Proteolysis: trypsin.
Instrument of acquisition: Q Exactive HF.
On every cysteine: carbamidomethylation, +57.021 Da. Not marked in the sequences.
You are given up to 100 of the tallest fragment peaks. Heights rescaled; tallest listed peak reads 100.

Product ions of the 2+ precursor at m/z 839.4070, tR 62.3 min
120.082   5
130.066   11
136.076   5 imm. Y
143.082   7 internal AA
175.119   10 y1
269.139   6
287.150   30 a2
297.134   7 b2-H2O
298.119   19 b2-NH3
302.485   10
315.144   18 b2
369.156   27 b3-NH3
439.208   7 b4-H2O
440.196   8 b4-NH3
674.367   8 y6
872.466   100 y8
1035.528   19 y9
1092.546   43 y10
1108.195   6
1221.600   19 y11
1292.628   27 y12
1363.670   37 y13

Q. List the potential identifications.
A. QWAAEGYPTPTVAMR
Chance of being right: 0.99

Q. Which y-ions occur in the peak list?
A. y1, y6, y8, y9, y10, y11, y12 and y13.